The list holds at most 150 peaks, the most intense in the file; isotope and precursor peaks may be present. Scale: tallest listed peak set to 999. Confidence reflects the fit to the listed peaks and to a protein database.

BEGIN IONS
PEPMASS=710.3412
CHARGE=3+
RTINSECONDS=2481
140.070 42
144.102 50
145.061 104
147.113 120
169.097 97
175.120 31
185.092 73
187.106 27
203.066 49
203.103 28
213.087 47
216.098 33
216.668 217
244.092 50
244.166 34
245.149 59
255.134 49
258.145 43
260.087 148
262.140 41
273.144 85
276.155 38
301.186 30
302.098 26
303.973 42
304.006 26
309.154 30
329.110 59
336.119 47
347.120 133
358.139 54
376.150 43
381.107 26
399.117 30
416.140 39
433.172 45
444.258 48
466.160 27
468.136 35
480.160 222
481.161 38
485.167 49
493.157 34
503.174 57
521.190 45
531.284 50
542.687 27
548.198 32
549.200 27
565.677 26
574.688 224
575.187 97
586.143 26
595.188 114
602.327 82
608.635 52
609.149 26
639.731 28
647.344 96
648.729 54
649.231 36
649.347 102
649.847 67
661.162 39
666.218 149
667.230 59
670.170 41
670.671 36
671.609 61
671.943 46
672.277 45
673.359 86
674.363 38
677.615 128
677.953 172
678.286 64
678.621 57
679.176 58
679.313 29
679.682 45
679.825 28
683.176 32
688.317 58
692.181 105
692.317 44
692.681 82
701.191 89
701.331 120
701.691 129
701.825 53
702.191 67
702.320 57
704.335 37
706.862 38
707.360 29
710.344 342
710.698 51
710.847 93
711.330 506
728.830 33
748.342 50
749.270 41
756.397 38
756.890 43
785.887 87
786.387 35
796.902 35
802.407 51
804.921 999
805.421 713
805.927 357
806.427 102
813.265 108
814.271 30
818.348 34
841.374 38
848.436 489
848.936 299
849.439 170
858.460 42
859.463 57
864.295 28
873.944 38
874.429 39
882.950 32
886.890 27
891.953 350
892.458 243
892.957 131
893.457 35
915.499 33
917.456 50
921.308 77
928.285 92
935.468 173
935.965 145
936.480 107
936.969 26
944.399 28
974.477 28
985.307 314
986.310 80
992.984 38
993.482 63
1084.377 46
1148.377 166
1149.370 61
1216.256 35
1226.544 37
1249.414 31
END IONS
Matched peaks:
mz,ion
145.061,b2
175.120,y1
260.087,b3
329.110,b4-H2O
347.120,b4
416.140,b5-H2O
444.258,y4
503.174,b6-H2O
521.190,b6
531.284,y5
602.327,y6
649.347,y12++
649.847,y12++ iso1
673.359,y7
674.363,y7 iso1
704.335,precursor-H2O+++
706.862,y13++
707.360,y13++ iso1
710.344,precursor+++
728.830,b14++
756.397,y14++
802.407,y8
804.921,y15++
805.421,y15++ iso1
805.927,y15++ iso2
806.427,y15++ iso3
848.436,y16++
848.936,y16++ iso1
849.439,y16++ iso2
882.950,y17-H2O++
891.953,y17++
892.458,y17++ iso1
892.957,y17++ iso2
893.457,y17++ iso3
915.499,y9
935.468,y18++
935.965,y18++ iso1
992.984,y19++
993.482,y19++ iso1
Match: SGDSSSPVDRPELEAASPATR
P(correct): 99%
Other contenders: none close
Mods: none
Theoretical neutral mass: 2128.0033 Da
Explained intensity: 45%
Backbone bonds with an ion: 15 of 20
Protein: Zinc finger C3HC-type containing 1 (ZC3HC1, Q3SZH2)
Location: 354-374
Species: Bos taurus
Measured neutral mass: 2128.002 Da

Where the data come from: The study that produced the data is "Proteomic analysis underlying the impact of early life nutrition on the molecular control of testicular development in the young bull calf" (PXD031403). Sample species: Bos taurus. Sample conditions: material: testes parenchyma. The enzyme used for digestion was trypsin. Peptides were fragmented with HCD and the spectra were recorded on Q Exactive.